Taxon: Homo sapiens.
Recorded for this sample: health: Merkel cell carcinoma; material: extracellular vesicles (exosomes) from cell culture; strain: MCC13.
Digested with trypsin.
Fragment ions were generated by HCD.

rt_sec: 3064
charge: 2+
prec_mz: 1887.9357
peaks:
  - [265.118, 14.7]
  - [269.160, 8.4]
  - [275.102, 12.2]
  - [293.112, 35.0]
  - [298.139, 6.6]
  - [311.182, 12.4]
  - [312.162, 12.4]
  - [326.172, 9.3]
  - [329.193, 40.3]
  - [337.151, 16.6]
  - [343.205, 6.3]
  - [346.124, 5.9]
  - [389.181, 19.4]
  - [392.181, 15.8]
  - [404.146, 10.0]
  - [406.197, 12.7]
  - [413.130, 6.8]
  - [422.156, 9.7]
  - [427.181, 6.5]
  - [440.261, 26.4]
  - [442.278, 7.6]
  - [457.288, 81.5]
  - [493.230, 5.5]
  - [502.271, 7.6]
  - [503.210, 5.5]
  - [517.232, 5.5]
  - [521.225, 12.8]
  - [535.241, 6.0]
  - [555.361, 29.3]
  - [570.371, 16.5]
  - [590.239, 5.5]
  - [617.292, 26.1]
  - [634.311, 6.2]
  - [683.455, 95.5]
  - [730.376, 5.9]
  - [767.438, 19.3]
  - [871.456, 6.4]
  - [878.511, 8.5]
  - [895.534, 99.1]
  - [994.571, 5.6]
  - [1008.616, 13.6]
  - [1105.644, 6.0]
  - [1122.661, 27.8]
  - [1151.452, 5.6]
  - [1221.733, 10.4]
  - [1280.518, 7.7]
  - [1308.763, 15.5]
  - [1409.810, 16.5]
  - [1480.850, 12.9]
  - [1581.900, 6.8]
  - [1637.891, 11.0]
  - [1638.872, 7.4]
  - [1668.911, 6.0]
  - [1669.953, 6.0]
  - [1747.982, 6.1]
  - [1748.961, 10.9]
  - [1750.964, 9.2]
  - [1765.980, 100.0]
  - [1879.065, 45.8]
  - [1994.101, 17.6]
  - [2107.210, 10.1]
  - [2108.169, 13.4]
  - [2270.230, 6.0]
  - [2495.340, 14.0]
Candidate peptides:
- VEYELSEEGDEPQYLDLPSTATSVNIPDLLPGRK - 0.99
Modified residues: none; Formula: C166H260N40O60; Theoretical neutral mass: 3773.8523 Da; Precursor mass error: +1.2 ppm; Matched intensity: 78%; Source protein: Fibronectin (FN1, P02751); Stretches of unproven order: V1-Y3, S6-E11, P12-Q13, Y14-L15, P27-D28, P31-K34
Peak identities: 265.118 int(EY-CO), 275.102 int(EY-H2O), 293.112 int(EY), 311.182 int(PGR), 326.172 int(DLP), 343.205 y3-NH3, 346.124 int(SEE), 389.181 int(PQY), 392.181 b3, 404.146 int(EYE-H2O), 406.197 int(YEL), 422.156 int(EYE), 440.261 y4-NH3, 457.288 y4, 493.230 a4, 503.210 b4-H2O, 521.225 b4, 535.241 int(EYEL), 570.371 y5, 617.292 int(PQYLD), 634.311 b5, 683.455 y6, 730.376 int(PQYLDL), 878.511 y8-NH3, 895.534 y8, 1008.616 y9, 1105.644 y10-NH3, 1122.661 y10, 1221.733 y11, 1280.518 b11, 1308.763 y12, 1409.810 y13, 1480.850 y14, 1581.900 y15, 1668.911 y16, 1747.982 y17-H2O, 1748.961 y17-NH3, 1765.980 y17, 1879.065 y18, 1994.101 y19, 2270.230 y21, 2495.340 y23